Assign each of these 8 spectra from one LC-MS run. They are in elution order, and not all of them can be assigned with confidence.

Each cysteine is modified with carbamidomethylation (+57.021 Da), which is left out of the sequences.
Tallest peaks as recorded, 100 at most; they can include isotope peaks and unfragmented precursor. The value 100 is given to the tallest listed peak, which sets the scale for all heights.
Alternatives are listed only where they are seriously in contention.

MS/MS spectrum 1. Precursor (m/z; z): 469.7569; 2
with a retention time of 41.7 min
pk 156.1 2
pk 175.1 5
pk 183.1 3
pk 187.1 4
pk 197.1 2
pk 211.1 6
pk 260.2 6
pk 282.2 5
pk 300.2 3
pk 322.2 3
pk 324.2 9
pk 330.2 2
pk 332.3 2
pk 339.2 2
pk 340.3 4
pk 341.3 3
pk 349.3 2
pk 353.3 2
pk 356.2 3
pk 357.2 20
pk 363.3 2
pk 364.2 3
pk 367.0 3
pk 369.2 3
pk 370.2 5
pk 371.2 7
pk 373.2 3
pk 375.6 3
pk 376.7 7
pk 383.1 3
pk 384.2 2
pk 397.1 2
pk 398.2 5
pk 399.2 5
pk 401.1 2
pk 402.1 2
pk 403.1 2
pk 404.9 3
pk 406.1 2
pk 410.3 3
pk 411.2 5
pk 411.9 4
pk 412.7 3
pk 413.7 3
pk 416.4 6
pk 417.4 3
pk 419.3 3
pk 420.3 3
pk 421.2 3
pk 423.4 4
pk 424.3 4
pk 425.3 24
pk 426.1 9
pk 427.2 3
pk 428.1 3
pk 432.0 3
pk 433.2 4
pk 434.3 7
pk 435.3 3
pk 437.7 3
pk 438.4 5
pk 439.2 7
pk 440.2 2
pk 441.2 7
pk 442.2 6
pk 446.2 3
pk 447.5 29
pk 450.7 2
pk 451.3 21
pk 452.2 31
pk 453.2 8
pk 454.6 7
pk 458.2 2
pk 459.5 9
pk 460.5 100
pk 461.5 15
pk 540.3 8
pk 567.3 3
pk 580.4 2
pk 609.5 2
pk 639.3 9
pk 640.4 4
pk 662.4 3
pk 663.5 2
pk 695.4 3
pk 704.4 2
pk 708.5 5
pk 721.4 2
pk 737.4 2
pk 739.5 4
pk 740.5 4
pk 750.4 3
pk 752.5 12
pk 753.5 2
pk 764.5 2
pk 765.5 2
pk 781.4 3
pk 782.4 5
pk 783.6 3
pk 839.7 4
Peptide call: VSLVNHAQA
Confidence: very strong
PTMs: none; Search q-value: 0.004
Ions assigned: [(187.1, "b2"), (282.2, "b3-H2O"), (300.2, "b3"), (425.3, "b8^2"), (460.5, "precursor-H2O^2"), (540.3, "y5"), (639.3, "y6"), (640.4, "y6 13C"), (704.4, "b7-NH3"), (721.4, "b7"), (752.5, "y7"), (753.5, "y7 13C")]

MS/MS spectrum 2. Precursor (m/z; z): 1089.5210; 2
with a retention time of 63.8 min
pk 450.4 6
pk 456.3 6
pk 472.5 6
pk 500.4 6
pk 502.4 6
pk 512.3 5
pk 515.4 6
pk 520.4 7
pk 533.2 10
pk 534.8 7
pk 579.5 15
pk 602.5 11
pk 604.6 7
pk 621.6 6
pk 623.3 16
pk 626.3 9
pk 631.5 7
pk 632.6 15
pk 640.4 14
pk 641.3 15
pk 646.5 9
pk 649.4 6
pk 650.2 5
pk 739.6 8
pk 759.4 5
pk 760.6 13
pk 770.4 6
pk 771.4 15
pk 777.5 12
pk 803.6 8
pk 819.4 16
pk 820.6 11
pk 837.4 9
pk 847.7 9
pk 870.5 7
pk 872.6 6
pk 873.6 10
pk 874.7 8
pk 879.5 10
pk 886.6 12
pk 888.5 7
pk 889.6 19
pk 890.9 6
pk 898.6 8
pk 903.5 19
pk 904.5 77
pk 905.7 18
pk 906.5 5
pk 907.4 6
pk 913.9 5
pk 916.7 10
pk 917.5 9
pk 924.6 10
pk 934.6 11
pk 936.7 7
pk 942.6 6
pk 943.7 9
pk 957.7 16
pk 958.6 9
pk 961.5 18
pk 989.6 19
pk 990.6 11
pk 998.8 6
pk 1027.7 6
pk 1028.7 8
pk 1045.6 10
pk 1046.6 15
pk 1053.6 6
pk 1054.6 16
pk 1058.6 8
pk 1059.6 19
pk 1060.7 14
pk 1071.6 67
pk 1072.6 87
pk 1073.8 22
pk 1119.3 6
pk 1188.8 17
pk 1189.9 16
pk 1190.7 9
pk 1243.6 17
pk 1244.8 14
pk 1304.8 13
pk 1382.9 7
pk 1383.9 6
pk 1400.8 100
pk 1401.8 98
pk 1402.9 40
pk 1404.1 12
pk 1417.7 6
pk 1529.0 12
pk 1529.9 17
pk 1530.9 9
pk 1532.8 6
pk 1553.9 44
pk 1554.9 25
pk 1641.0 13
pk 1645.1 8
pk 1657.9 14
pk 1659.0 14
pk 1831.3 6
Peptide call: MMTGVEKPDEGELNIGETVK at M+1
Confidence: moderate
Ions assigned: [(502.4, "b5-H2O"), (515.4, "y5-H2O"), (520.4, "b5"), (533.2, "y5"), (621.6, "a6"), (631.5, "b6-H2O"), (646.5, "y6"), (649.4, "b6"), (759.4, "b7-H2O"), (760.6, "y7"), (777.5, "b7"), (873.6, "y8"), (961.5, "a9"), (989.6, "b9"), (990.6, "b9 13C"), (1059.6, "y10"), (1060.7, "y10 13C"), (1188.8, "y11"), (1189.9, "y11 13C"), (1304.8, "b12"), (1382.9, "y13-H2O"), (1383.9, "y13-H2O 13C"), (1400.8, "y13"), (1401.8, "y13 13C"), (1417.7, "b13"), (1529.0, "y14"), (1657.9, "y15"), (1659.0, "y15 13C")]

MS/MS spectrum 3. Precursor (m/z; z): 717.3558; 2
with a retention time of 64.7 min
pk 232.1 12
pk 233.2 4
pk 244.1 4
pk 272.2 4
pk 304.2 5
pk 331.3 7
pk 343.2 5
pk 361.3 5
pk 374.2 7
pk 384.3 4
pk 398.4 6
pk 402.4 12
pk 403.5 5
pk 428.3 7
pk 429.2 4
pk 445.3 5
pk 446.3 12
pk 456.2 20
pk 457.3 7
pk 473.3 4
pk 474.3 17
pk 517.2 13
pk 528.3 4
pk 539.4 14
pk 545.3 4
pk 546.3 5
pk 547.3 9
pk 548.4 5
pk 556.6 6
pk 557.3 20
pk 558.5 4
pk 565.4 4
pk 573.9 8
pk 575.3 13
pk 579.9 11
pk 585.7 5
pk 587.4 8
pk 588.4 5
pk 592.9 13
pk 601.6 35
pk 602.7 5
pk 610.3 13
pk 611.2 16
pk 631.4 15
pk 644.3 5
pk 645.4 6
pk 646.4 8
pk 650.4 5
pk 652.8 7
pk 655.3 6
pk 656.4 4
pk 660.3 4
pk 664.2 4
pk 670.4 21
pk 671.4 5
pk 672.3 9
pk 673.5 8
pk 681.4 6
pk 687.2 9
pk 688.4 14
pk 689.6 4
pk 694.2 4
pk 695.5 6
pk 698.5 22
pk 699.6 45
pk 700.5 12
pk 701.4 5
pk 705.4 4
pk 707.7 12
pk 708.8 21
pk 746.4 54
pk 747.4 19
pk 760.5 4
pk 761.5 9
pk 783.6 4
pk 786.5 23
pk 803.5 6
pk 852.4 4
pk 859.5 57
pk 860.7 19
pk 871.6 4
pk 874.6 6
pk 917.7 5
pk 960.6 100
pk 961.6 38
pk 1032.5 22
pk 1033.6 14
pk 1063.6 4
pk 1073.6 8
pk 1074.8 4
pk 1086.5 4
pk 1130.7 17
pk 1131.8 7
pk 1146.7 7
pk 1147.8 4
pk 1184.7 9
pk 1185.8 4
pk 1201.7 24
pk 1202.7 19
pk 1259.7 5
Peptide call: TMAGLTLDNDAVGR
Confidence: very strong
PTMs: none; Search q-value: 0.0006
Ions assigned: [(232.1, "y2"), (233.2, "b2"), (304.2, "b3"), (331.3, "y3"), (343.2, "b4-H2O"), (361.3, "b4"), (384.3, "y4-H2O"), (402.4, "y4"), (446.3, "a5"), (456.2, "b5-H2O"), (474.3, "b5"), (557.3, "b6-H2O"), (558.5, "b6-H2O 13C"), (575.3, "b6"), (601.6, "y12^2"), (631.4, "y6"), (670.4, "b7-H2O"), (671.4, "b7-H2O 13C"), (688.4, "b7"), (708.8, "precursor-H2O^2"), (746.4, "y7"), (747.4, "y7 13C"), (803.5, "b8"), (859.5, "y8"), (860.7, "y8 13C"), (960.6, "y9"), (961.6, "y9 13C"), (1032.5, "b10"), (1033.6, "b10 13C"), (1073.6, "y10"), (1086.5, "b11-NH3"), (1130.7, "y11"), (1131.8, "y11 13C"), (1184.7, "y12-NH3 or b12-H2O"), (1201.7, "y12"), (1259.7, "b13")]

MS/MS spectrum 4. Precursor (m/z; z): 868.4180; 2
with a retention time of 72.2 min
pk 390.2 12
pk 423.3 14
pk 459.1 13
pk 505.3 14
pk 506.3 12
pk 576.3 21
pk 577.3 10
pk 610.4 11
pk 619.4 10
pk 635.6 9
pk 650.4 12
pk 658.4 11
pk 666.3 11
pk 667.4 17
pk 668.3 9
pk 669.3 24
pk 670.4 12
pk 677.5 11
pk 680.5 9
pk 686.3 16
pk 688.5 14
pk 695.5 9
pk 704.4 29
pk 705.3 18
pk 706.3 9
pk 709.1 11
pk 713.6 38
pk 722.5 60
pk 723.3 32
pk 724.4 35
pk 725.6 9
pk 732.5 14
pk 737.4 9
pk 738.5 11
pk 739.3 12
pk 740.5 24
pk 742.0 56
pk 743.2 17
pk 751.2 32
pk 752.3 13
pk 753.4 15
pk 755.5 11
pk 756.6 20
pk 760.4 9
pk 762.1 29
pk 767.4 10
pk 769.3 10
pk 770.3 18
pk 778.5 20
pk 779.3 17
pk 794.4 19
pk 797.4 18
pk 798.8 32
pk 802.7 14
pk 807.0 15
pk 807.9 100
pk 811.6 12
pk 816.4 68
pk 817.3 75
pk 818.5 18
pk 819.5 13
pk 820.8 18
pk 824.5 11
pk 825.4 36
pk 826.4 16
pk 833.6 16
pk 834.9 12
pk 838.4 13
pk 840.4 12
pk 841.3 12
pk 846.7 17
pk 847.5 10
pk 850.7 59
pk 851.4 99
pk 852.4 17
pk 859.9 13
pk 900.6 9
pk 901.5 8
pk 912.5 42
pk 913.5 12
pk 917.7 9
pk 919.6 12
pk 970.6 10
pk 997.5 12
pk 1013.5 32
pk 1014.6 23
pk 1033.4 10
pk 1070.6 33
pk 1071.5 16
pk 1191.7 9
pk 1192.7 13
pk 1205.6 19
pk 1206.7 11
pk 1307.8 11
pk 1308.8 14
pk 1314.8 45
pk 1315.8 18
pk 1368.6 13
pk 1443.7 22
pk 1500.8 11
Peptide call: TLTLDCDVLQ[Deamidated]ADGGTR
Confidence: moderate
Alternatives: TLTLDCDVLQADGGTR at M+1 (very weak)
Deamidation and a 13C precursor both add about 1 Da.
Ions assigned (first sequence): [(390.2, "y4"), (505.3, "y5"), (576.3, "y6"), (577.3, "y6 13C"), (686.3, "b6-H2O"), (704.4, "b6"), (1013.5, "b9-H2O"), (1014.6, "b9-H2O 13C"), (1192.7, "y11"), (1443.7, "b14-NH3")]

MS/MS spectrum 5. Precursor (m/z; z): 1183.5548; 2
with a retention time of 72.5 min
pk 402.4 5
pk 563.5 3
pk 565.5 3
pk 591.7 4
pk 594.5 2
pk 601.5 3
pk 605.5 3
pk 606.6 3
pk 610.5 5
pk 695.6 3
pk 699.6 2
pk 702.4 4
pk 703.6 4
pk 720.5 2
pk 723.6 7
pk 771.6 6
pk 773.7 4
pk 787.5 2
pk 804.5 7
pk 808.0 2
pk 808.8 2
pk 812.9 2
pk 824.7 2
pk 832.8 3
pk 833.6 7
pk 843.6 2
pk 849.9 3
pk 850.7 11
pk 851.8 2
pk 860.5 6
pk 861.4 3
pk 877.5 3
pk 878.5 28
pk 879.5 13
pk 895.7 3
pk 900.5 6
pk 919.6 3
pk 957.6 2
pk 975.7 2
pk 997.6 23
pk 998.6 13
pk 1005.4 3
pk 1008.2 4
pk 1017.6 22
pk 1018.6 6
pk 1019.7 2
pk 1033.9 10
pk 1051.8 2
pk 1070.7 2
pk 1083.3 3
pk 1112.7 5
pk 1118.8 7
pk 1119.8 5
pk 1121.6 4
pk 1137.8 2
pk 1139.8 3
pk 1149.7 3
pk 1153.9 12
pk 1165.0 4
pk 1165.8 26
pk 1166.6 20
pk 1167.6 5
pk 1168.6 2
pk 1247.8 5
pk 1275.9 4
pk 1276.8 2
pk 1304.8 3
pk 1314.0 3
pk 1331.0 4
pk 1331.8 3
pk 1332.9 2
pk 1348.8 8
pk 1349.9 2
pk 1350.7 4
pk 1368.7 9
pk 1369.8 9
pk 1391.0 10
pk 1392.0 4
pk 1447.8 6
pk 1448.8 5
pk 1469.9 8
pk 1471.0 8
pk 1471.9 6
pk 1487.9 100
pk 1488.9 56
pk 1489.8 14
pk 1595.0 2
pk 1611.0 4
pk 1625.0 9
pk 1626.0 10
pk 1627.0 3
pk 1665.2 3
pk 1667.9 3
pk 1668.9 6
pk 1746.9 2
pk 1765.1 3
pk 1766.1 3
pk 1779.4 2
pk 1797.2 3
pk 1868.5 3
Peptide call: SYTFELHPSN[Deamidated]ATPFAGNEGAVR
Confidence: weak
Alternatives: SYTFELHPSNATPFAGNEGAVR at M+1 (very weak)
Deamidation and a 13C precursor both add about 1 Da.
Ions assigned (first sequence): [(402.4, "y4"), (610.5, "b5-H2O"), (702.4, "y7"), (723.6, "b6-H2O"), (860.5, "b7-H2O"), (861.4, "b7-H2O 13C"), (878.5, "b7"), (879.5, "b7 13C"), (957.6, "b8-H2O"), (975.7, "b8"), (1017.6, "y10"), (1018.6, "y10 13C"), (1118.8, "y11"), (1119.8, "y11 13C"), (1149.7, "a10"), (1304.8, "y13"), (1488.9, "y15"), (1489.8, "y15 13C"), (1626.0, "y16"), (1627.0, "y16 13C")]

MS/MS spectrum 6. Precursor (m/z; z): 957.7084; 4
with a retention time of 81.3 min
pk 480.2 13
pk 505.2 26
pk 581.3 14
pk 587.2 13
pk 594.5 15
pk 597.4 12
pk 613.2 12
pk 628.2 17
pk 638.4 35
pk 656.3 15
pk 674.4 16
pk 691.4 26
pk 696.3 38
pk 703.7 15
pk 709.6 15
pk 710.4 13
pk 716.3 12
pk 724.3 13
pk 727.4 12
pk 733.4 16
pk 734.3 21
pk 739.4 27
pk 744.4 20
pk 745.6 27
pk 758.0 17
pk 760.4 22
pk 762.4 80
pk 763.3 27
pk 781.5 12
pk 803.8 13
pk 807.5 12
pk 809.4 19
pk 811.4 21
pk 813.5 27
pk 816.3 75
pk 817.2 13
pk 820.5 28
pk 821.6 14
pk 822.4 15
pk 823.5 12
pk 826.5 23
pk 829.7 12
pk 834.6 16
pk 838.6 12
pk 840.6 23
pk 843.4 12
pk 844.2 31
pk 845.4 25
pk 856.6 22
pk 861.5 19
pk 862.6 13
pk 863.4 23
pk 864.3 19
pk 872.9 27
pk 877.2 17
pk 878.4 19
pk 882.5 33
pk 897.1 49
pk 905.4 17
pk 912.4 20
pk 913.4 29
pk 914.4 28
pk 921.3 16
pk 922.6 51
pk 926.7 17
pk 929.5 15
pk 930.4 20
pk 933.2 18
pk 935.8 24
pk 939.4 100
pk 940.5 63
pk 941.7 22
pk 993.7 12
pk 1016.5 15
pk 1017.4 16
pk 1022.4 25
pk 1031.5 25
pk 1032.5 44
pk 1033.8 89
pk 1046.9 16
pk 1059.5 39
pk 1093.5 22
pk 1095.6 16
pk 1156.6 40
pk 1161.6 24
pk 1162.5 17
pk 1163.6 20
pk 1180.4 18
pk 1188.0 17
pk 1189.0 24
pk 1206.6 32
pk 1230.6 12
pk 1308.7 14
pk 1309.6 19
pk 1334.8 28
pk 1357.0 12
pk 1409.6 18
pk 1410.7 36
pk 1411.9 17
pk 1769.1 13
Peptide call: YLTDLGVPASQLGTVGYGETRPVN[Deamidated]SASSEDAWSENR
Confidence: very weak
Ions assigned: [(505.2, "y4"), (691.4, "y5"), (744.4, "b7-H2O or y6-H2O"), (762.4, "y6 or b7"), (897.1, "b18^2"), (912.4, "b9-H2O"), (930.4, "b9"), (1017.4, "b10"), (1046.9, "y19^2"), (1093.5, "y9"), (1180.4, "y10"), (1206.6, "y22^2")]

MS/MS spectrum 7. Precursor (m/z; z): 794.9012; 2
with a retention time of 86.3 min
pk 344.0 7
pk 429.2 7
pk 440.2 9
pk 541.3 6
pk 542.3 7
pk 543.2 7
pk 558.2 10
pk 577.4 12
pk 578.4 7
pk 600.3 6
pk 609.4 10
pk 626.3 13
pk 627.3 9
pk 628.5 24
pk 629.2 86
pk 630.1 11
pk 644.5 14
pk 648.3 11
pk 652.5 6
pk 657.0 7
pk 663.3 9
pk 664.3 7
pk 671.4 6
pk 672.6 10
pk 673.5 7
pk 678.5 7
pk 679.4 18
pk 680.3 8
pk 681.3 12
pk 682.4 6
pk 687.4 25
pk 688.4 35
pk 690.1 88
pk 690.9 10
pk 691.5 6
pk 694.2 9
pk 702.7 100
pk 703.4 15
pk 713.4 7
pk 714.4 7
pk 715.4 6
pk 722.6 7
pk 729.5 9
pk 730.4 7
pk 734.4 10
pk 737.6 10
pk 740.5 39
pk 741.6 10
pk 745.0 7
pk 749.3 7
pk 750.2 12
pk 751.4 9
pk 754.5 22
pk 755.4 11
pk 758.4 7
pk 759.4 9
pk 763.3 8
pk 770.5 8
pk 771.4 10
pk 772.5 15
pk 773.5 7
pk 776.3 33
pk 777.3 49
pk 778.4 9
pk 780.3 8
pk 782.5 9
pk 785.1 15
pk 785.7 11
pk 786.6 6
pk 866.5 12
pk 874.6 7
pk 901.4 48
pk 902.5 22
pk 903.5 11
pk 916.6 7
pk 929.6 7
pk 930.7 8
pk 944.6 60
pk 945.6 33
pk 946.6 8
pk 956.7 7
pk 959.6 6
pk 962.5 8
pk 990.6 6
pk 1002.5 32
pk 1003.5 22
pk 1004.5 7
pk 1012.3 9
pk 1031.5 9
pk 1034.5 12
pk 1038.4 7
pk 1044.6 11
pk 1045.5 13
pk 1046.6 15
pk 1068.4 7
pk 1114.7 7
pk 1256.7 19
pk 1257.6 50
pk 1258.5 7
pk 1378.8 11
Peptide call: AIFPETELPEQ[Deamidated]WK
Confidence: strong
PTMs: deamidation on Q11; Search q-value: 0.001
Ions assigned: [(429.2, "b4"), (558.2, "b5"), (629.2, "y10^2"), (671.4, "y5-NH3"), (688.4, "y5"), (702.7, "y11^2"), (759.4, "y12^2"), (770.5, "b7-H2O"), (901.4, "b8"), (902.5, "b8 13C"), (930.7, "y7"), (1031.5, "y8"), (1256.7, "b11"), (1257.6, "y10"), (1258.5, "y10 13C")]

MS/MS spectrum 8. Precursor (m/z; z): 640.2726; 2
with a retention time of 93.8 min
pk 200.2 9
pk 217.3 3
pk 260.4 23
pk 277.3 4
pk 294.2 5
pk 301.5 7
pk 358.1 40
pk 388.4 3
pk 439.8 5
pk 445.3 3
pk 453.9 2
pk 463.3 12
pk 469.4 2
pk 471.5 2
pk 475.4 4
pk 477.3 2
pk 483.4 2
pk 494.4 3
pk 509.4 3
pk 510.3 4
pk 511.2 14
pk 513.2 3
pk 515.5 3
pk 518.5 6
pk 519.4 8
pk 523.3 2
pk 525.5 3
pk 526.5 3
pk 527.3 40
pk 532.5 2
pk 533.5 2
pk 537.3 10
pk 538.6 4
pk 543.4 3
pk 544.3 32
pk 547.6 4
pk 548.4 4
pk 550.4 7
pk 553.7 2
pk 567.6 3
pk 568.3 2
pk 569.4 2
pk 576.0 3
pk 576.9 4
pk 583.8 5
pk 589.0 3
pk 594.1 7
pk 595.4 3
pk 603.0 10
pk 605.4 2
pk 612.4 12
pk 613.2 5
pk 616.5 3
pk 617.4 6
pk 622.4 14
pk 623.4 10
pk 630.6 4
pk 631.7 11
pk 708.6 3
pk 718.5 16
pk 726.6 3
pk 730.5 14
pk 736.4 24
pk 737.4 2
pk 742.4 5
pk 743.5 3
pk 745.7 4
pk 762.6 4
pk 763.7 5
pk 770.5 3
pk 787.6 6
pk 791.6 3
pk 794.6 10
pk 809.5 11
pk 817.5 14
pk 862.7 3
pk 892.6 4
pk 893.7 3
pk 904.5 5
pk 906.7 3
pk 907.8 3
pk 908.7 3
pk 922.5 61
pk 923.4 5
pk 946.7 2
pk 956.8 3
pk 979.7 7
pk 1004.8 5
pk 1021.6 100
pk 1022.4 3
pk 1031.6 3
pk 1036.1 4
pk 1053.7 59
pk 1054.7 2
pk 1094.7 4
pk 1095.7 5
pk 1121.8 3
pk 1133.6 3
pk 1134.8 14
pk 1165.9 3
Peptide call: EGFESWWGPQG
Confidence: very strong
PTMs: none; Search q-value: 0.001
Ions assigned: [(358.1, "y4"), (445.3, "b4-H2O"), (463.3, "b4"), (527.3, "y5-NH3"), (544.3, "y5"), (550.4, "b5"), (730.5, "y6"), (736.4, "b6"), (737.4, "b6 13C"), (817.5, "y7"), (904.5, "b7-H2O"), (922.5, "b7"), (923.4, "b7 13C")]

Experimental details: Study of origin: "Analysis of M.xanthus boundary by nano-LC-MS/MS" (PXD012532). The sample was obtained from Myxococcus xanthus DK 1622. Proteomics of Myxococcus xanthus colony boundaries formed between wild-type DK1622 and the incompatible immunity mutant ΔMXAN_0049 on agar plates. Cells from the boundary zone are compared with cells from non-boundary interaction zones (DK1622 against DK1622 and ΔMXAN_0049 against ΔMXAN_0049), with three biological replicates each. Colony cells at interaction zone scraped from CTT agar, sonicated in PBS, reduced/alkylated, filter desalted, trypsin in-solution digest, ZipTip C18; nano-LC C18 (Reprosil) 120 min gradient, LTQ Orbitrap Velos Pro, DDA top10 CID. The sample: strain: DK1622; material: colony cells from interaction zone; medium: CTT agar (1.5%); pairing: wild type with wild type (non-boundary); genotype: wild type. Proteins were digested with trypsin. Setup: LTQ Orbitrap Velos, CID. Fragments were measured at unit resolution, so match them within 0.5 m/z.